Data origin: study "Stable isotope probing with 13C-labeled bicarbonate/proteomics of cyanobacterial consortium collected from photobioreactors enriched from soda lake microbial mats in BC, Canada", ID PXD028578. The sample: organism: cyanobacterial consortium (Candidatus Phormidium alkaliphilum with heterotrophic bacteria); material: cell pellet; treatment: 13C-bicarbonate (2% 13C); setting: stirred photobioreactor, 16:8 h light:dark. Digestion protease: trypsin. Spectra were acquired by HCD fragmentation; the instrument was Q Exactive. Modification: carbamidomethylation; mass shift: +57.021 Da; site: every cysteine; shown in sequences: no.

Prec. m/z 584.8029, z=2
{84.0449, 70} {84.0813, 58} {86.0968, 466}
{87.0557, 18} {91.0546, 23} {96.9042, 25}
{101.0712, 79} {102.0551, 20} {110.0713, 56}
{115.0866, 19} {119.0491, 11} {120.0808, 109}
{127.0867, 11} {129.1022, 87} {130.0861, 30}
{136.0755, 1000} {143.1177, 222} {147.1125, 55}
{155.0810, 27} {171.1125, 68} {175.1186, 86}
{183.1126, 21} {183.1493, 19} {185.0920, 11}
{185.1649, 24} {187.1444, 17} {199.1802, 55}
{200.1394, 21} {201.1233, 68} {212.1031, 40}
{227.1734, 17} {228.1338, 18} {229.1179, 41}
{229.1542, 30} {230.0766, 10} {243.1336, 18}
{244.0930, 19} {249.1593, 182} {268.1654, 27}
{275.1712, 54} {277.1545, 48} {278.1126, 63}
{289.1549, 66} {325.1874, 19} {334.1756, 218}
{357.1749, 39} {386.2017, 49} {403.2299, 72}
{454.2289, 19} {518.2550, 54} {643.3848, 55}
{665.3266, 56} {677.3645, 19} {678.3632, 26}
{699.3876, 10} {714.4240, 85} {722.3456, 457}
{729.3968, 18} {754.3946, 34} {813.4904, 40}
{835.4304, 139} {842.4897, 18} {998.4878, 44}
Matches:
- GLYLGFDQGAK, 99%
Modifications: none
Elemental formula: C54H81N13O16
Calculated monoisotopic mass: 1167.5924 Da
Precursor mass error: -1.0 ppm
Explained intensity: 76%
Neutral mass: 1167.591 Da
Residues the ladder does not order: G1-L2, G9-A10
Annotated peaks: 136.08 Y immonium | 86.10 L/I immonium | 722.35 y7 | 143.12 a2 | 334.18 b3 | 249.16 internal LY-CO | 835.43 y8 | 120.08 F immonium | 129.10 y1-H2O | 101.07 Q immonium | 403.23 y4 | 84.04 Q-NH3 immonium | 201.12 y2-NH3 | 171.11 b2 | 84.08 K-NH3 immonium | 665.33 y6 | 147.11 y1 | 275.17 y3 | 518.26 y5 | 386.20 y4-NH3 | 277.15 internal LY | 998.49 y9 | 130.09 y1-NH3 | 200.14 y2-H2O | 244.09 internal DQ